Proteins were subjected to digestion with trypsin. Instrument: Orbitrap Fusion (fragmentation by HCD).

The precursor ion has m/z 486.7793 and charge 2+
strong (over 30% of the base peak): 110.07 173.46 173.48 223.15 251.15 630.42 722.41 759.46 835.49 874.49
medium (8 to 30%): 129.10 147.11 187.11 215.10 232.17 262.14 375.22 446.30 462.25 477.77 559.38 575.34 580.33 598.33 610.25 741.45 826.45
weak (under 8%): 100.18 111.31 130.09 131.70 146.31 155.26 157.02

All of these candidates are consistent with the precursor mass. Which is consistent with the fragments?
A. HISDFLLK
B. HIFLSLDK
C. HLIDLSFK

The answer is B. Totals of matched b and y ions: 5 for A, 10 for B and 5 for C.

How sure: 99%
Marked peaks: 110.07 -> imm H, 129.10 -> y1-H2O, 130.09 -> y1-NH3, 147.11 -> y1, 223.15 -> a2, 251.15 -> b2, 262.14 -> y2, 375.22 -> y3, 462.25 -> y4, 477.77 -> precursor-H2O^2+, 575.34 -> y5, 580.33 -> b5-H2O, 598.33 -> b5, 722.41 -> y6, 826.45 -> b7, 835.49 -> y7
Probably co-isolated: VDEALSVLK (2+, m/z 487.28): 215.10 -> b2, 446.30 -> y4, 559.38 -> y5, 630.42 -> y6, 759.46 -> y7, 874.49 -> y8